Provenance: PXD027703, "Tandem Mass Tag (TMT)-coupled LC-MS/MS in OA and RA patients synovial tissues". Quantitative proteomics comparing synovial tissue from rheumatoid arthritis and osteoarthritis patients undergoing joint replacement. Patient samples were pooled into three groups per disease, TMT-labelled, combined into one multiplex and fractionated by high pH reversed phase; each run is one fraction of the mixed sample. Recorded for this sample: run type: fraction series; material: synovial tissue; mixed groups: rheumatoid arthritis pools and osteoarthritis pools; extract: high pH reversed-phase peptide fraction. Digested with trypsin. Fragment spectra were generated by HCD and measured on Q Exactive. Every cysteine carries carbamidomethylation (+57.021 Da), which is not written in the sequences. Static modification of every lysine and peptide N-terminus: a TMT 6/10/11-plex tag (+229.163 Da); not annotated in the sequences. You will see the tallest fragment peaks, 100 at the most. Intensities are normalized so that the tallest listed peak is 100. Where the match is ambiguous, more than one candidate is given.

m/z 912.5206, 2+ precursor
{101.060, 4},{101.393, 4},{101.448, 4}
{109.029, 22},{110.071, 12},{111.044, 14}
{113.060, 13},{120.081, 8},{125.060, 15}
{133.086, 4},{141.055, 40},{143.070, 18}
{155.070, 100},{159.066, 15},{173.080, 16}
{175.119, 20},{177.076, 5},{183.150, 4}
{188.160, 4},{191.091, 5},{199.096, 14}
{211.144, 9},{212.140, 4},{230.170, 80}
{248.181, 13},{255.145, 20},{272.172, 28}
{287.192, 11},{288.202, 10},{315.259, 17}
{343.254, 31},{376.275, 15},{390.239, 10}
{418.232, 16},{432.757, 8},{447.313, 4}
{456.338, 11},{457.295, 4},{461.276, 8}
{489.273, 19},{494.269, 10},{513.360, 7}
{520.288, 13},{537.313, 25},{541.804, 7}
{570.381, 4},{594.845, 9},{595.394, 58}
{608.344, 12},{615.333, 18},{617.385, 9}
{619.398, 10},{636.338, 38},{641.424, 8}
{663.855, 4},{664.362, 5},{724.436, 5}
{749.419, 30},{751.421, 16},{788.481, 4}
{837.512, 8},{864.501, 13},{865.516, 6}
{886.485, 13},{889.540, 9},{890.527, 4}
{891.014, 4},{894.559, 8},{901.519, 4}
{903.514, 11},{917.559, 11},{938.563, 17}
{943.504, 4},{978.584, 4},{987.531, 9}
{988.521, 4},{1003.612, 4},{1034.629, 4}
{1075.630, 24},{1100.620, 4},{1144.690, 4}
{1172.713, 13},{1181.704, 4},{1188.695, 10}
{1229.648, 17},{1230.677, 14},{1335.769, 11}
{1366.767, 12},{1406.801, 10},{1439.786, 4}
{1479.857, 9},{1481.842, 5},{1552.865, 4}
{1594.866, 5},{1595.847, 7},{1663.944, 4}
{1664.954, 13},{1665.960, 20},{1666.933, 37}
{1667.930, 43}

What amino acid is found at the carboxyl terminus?
Residue: arginine (R).

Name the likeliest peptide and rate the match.
GMAFLHTLEPLIPR
Conf.: near certain, 99%
Other candidates: -

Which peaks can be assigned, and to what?
110.071 Imm-H | 120.081 Imm-F | 175.119 y1 | 230.170 tag ion | 255.145 y2-NH3 | 272.172 y2 | 287.192 b1 | 390.239 a2 | 418.232 b2 | 461.276 a3 | 489.273 b3 | 494.269 b7²⁺ | 541.804 b8-H2O²⁺ | 595.394 y5 | 608.344 a4 | 615.333 b9²⁺ | 636.338 b4 | 663.855 b10²⁺ | 664.362 b10²⁺ iso1 | 724.436 y6 | 749.419 b5 | 837.512 y7 | 886.485 b6 | 903.514 precursor-H2O²⁺ | 938.563 y8 | 987.531 b7 | 1075.630 y9 | 1100.620 b8 | 1188.695 y10 | 1229.648 b9 | 1335.769 y11 | 1406.801 y12 | 1439.786 b11 | 1552.865 b12

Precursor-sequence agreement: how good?
theoretical_mz=912.5238; error=-3.5 ppm.

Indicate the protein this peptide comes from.
Scaffold protein ILK (ILK, Q13418), residues 304 to 317.

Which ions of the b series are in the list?
b1, b2, b3, b4, b5, b6, b7, b8, b9, b10, b11 and b12.